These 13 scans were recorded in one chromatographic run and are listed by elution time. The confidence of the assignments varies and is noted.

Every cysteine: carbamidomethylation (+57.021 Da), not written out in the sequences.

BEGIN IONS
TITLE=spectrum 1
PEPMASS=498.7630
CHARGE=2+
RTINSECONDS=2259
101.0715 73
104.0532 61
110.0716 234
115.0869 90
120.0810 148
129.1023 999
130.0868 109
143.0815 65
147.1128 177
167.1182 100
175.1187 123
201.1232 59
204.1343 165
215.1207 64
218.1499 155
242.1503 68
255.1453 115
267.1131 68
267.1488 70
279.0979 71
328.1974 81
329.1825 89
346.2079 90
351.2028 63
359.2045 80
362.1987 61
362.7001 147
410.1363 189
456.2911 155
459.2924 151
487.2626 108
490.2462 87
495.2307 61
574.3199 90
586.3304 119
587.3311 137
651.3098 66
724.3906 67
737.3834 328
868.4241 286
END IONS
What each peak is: [(147.11, "y1 +K"), (218.15, "y2 +A"), (346.21, "y3 +Q"), (459.29, "y4 +I"), (574.32, "y5 +D"), (737.38, "y6 +Y"), (868.42, "y7 +M"), (129.10, "y1-H2O"), (130.09, "y1-NH3"), (201.12, "y2-NH3"), (328.20, "y3-H2O"), (329.18, "y3-NH3"), (490.25, "precursor-NH3++"), (410.14, "int MYD"), (101.07, "immonium Q"), (104.05, "immonium M")]
Likeliest peptide: KMYDIQAK
Probability: 99%
Close rivals: none in contention
Theoretical neutral mass: 995.5110 Da | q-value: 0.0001

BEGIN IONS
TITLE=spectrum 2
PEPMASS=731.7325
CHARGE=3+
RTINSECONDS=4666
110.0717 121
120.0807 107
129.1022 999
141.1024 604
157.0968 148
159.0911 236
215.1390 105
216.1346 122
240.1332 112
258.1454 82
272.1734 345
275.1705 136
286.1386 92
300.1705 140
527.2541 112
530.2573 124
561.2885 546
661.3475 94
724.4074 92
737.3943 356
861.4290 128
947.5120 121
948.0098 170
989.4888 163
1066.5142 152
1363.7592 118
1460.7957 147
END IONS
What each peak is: [(275.17, "y2 +QK"), (527.25, "y4 +HD"), (737.39, "y6 +PI"), (1460.80, "y13"), (947.51, "y17++"), (300.17, "b2 +IW"), (129.10, "y1-H2O"), (258.15, "y2-NH3"), (272.17, "a2"), (110.07, "immonium H"), (120.08, "immonium F"), (159.09, "immonium W"), (948.01, "y17++ isotope")]
Likeliest peptide: IWTGFKPPVTNSKPIHDQK
Probability: 90%
Close rivals: none in contention
Theoretical neutral mass: 2192.1742 Da | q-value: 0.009

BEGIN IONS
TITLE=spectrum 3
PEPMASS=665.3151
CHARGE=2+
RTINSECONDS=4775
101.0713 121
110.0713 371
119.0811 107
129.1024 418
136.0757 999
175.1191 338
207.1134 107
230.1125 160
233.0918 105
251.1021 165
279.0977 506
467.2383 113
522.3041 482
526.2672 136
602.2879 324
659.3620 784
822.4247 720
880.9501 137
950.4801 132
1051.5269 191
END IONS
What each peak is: [(175.12, "y1 +R"), (522.30, "y4 +SLF"), (659.36, "y5 +H"), (822.42, "y6 +Y"), (950.48, "y7 +Q"), (1051.53, "y8 +T"), (526.27, "y8++"), (279.10, "b2 +YD"), (467.24, "y7-NH3++"), (251.10, "a2"), (230.11, "int TQ"), (101.07, "immonium Q"), (110.07, "immonium H"), (136.08, "immonium Y")]
Likeliest peptide: YDTQYHSLFR
Probability: 99%
Close rivals: none in contention
Theoretical neutral mass: 1328.6149 Da | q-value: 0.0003

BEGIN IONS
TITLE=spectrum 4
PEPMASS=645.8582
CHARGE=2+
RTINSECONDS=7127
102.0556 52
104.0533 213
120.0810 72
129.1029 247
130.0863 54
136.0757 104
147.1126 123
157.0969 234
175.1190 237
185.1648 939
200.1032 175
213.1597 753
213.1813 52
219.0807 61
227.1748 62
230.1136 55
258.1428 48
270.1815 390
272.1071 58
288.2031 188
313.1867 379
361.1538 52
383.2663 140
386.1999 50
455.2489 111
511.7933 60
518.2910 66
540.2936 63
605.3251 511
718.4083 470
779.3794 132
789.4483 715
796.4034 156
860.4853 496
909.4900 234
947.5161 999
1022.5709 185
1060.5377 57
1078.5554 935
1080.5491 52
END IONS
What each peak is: [(175.12, "y1 +R"), (288.20, "y2 +L"), (518.29, "y4 +TE"), (605.33, "y5 +S"), (718.41, "y6 +L"), (789.45, "y7 +A"), (860.49, "y8 +A"), (947.52, "y9 +S"), (1078.56, "y10 +M"), (213.16, "b2 +VL"), (1060.54, "y10-H2O"), (185.16, "a2"), (219.08, "int MS"), (230.11, "int SAA"), (361.15, "int MSAA"), (102.06, "immonium E"), (104.05, "immonium M")]
Likeliest peptide: VLMSAALSTELR
Probability: 99%
Close rivals: none in contention
Theoretical neutral mass: 1289.7013 Da | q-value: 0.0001

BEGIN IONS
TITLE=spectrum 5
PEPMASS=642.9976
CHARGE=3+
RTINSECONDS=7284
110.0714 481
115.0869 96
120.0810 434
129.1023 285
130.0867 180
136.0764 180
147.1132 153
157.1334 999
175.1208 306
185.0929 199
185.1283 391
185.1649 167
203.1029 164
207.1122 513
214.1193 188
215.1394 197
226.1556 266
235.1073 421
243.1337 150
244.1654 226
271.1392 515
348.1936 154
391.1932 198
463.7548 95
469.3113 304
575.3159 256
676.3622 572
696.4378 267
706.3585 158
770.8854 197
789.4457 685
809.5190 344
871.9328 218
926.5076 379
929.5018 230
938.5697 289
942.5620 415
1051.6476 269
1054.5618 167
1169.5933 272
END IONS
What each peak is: [(175.12, "y1 +R"), (391.19, "y3 +SE"), (575.32, "y5 +AI"), (676.36, "y6 +T"), (789.45, "y7 +L"), (926.51, "y8 +H"), (463.75, "y8++"), (1054.56, "y9 +Q"), (1169.59, "y10 +D"), (706.36, "y12++ +EI"), (770.89, "y13++ +E"), (871.93, "y15++ +TT"), (185.13, "b2 +AL"), (157.13, "a2"), (185.09, "int TT-H2O"), (203.10, "int TT"), (215.14, "int LT"), (243.13, "int EI"), (110.07, "immonium H")]
Likeliest peptide: ALTTEEIDQHLTAISER
Probability: 99%
Close rivals: none in contention
Theoretical neutral mass: 1925.9694 Da | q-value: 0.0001
Probable second peptide in the scan: SFLELNLPKPK, 2+, precursor 643.38. Ions: y1 147.11, b2 235.11, y2 244.17, b3 348.19, y4 469.31, y6 696.44, y7 809.52, y8 938.57, y9 1051.65

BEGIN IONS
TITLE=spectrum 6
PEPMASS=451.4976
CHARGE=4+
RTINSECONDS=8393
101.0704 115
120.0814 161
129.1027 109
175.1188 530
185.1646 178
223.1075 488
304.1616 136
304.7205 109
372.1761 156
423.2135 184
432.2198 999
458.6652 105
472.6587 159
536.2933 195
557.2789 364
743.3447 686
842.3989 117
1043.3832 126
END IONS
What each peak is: [(175.12, "y1 +R"), (557.28, "y5"), (743.34, "y7 +GE"), (372.18, "y7++"), (842.40, "y8 +V"), (423.21, "b3 +VWH"), (536.29, "b4 +L"), (101.07, "immonium Q")]
Likeliest peptide: VWHLIQALVGEGSTHR
Probability: 90%
Close rivals: none in contention
Theoretical neutral mass: 1801.9588 Da | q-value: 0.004

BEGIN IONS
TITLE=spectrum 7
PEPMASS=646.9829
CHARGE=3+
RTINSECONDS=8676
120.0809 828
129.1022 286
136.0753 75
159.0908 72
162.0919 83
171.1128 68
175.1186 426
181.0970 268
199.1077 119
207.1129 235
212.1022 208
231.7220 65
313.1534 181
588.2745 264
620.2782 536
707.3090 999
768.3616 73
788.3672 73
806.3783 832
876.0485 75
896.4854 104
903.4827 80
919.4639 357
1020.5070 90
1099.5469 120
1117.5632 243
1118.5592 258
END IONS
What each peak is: [(175.12, "y1 +R"), (620.28, "y5"), (707.31, "y6 +S"), (806.38, "y7 +V"), (919.46, "y8 +I"), (1020.51, "y9 +T"), (1117.56, "y10 +P"), (788.37, "y7-H2O"), (1099.55, "y10-H2O"), (207.11, "a2"), (171.11, "int PT-CO"), (181.10, "int PT-H2O"), (199.11, "int PT"), (212.10, "int PN"), (588.27, "int PNTFQ"), (120.08, "immonium F"), (159.09, "immonium W"), (1118.56, "y10 isotope")]
Likeliest peptide: FSPNTFQPTIVSGSWDR
Probability: 90%
Close rivals: none in contention
Theoretical neutral mass: 1937.9272 Da | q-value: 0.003

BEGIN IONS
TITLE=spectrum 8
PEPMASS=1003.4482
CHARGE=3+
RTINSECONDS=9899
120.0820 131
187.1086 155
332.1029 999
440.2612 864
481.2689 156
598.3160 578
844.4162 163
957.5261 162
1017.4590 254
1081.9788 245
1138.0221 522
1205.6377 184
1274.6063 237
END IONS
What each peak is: [(440.26, "y4"), (844.42, "y7 +QFE"), (957.53, "y8 +I"), (1205.64, "y10 +TF"), (1138.02, "y19++"), (332.10, "b3 +CGN"), (120.08, "immonium F")]
Likeliest peptide: CGNMASILEVDDCNSHTFIQFEPAPR
Probability: 60%
Close rivals: none in contention

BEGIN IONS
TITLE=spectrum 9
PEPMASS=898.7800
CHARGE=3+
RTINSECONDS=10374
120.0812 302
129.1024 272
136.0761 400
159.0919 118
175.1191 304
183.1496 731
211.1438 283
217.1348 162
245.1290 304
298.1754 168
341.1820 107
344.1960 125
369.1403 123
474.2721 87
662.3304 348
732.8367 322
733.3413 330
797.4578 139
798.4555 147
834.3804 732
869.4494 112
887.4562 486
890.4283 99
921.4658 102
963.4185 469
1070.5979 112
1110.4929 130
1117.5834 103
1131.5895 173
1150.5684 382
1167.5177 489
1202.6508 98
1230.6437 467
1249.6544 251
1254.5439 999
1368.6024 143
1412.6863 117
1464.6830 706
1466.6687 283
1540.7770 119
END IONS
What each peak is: [(175.12, "y1 +R"), (662.33, "y5"), (834.38, "y7 +GD"), (963.42, "y8 +E"), (1110.49, "y9 +F"), (1167.52, "y10 +G"), (1254.54, "y11 +S"), (1464.68, "y13 +PI"), (732.84, "y13++"), (887.46, "b8"), (1131.59, "b10 +PF"), (1230.64, "b11 +V"), (869.45, "b8-H2O"), (129.10, "a2"), (183.15, "int IP-CO"), (211.14, "int IP"), (217.13, "int PF-CO"), (245.13, "int PF"), (298.18, "int PIS"), (341.18, "int PDK"), (344.20, "int PFV"), (120.08, "immonium F"), (136.08, "immonium Y"), (733.34, "y13++ isotope")]
Likeliest peptide: VGYNPDKIPFVPISGFEGDNMIER
Probability: 90%
Close rivals: none in contention
Theoretical neutral mass: 2693.3159 Da | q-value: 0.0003

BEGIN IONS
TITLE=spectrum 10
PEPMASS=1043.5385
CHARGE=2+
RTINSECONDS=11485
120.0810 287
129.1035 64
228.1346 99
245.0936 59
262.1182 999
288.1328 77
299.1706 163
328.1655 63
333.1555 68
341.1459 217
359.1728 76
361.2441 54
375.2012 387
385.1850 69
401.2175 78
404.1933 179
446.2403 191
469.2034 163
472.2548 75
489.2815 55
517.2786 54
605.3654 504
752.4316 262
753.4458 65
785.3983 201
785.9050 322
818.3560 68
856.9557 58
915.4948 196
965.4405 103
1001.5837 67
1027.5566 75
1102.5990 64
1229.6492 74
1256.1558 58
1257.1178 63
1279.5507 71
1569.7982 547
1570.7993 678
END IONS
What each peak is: [(361.24, "y3 +TLK"), (605.37, "y5 +PF"), (752.43, "y6 +F"), (915.49, "y7 +Y"), (1229.65, "y10 +QSV"), (1569.80, "y14"), (785.40, "y14++"), (262.12, "b2 +FN"), (375.20, "b3 +I"), (446.24, "b4 +A"), (517.28, "b5 +A"), (129.10, "y1-H2O"), (245.09, "b2-NH3"), (489.28, "a5"), (228.13, "int NI"), (299.17, "int NIA"), (341.15, "int PGAD"), (469.20, "int PGADQ"), (120.08, "immonium F"), (785.91, "y14++ isotope"), (1570.80, "y14 isotope")]
Likeliest peptide: FNIAAPGADQSVYFPFTLK
Probability: 99%
Close rivals: none in contention
Theoretical neutral mass: 2085.0571 Da | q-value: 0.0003

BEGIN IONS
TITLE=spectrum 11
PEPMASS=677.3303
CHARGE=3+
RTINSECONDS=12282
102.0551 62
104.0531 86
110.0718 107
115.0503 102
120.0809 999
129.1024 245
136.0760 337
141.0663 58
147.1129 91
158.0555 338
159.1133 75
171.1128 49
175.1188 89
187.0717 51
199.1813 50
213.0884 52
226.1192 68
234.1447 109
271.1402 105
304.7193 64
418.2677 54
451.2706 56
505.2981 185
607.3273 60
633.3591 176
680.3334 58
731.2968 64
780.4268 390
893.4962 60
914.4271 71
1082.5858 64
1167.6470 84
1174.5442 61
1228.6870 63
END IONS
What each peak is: [(147.11, "y1 +K"), (234.14, "y2 +S"), (418.27, "y4 +AL"), (505.30, "y5 +S"), (633.36, "y6 +Q"), (780.43, "y7 +F"), (187.07, "b2 +AD"), (129.10, "y1-H2O"), (102.06, "immonium E"), (120.08, "immonium F")]
Likeliest peptide: ADDGTAAEAFSTLFQSALSK
Probability: 90%
Close rivals: none in contention
Theoretical neutral mass: 2028.9640 Da | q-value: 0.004

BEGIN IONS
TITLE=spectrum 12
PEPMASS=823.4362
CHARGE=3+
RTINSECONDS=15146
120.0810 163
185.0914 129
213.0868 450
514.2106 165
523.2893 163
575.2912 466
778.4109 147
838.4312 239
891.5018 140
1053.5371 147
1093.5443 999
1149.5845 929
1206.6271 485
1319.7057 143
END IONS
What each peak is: [(523.29, "y5"), (838.43, "y8 +SDI"), (1149.58, "y11 +PDV"), (575.29, "y11++"), (778.41, "b7"), (891.50, "b8 +L"), (1093.54, "b10 +SD"), (1206.63, "b11 +L"), (1319.71, "b12 +L"), (185.09, "int PD-CO"), (213.09, "int PD"), (120.08, "immonium F")]
Likeliest peptide: IIDLHDALSDLLPDVSDIFAASK
Probability: 90%
Close rivals: none in contention
Theoretical neutral mass: 2467.2846 Da | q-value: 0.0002

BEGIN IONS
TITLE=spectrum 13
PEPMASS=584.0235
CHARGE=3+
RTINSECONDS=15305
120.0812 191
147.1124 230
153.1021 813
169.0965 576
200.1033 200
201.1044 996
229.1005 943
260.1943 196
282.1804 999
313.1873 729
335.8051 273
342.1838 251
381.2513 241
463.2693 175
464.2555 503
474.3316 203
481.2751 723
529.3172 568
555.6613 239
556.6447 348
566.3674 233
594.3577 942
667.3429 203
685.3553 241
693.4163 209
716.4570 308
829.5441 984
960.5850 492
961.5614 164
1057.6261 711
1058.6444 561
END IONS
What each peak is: [(147.11, "y1 +K"), (260.19, "y2 +L"), (474.33, "y4 +TL"), (716.46, "y6 +LE"), (829.54, "y7 +L"), (960.59, "y8 +M"), (1057.63, "y9 +P"), (529.32, "y9++"), (200.10, "b2 +QA"), (313.19, "b3 +L"), (481.28, "b5 +PA"), (594.36, "b6 +L"), (693.42, "b7 +V"), (463.27, "b5-H2O"), (464.26, "b5-NH3"), (566.37, "a6"), (169.10, "int PA"), (201.10, "int PM-CO"), (229.10, "int PM"), (282.18, "int ALP"), (342.18, "int PML"), (381.25, "int PALV"), (685.36, "int PMLLET")]
Likeliest peptide: QALPALVPMLLETLLK
Probability: 99%
Close rivals: none in contention
Theoretical neutral mass: 1749.0474 Da | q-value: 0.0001

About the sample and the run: Cleavage enzyme: trypsin. Which instrument? Q Exactive.